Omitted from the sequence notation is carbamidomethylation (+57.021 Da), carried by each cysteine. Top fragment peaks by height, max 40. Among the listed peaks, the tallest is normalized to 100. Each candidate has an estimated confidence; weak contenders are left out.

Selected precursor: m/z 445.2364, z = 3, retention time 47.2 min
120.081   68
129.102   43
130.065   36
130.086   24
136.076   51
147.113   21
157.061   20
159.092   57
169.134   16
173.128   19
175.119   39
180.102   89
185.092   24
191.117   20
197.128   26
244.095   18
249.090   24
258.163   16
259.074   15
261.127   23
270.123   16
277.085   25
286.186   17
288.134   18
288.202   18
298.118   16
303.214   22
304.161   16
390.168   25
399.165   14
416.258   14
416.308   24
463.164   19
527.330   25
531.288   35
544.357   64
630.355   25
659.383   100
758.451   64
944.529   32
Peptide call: IM(+15.99)EWVDQIRK
Confidence: 99%
Modifications: oxidation on M2
Chemical formula: C59H96N16O17S
Matched intensity: 45%
Bond coverage: 7 of 9
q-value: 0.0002
Stretches of unproven order: I1-M2, Q7-I8
Assignments:
m/z 129.102: y1-H2O
m/z 130.086: y1-NH3
m/z 147.113: y1
m/z 159.092: imm. W
m/z 197.128: b2-CH4SO
m/z 261.127: b2
m/z 286.186: y2-NH3
m/z 303.214: y2
m/z 390.168: b3
m/z 463.164: internal M(+15.99)EW
m/z 527.330: y4-NH3
m/z 544.357: y4
m/z 659.383: y5
m/z 758.451: y6
m/z 944.529: y7

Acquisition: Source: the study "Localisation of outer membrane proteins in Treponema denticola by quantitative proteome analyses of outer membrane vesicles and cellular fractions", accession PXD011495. Source organism: Treponema denticola ATCC 35405. Recorded for this sample: strain: ATCC 35405. The protein sample was treated with trypsin for digestion. Acquisition instrument: Q Exactive.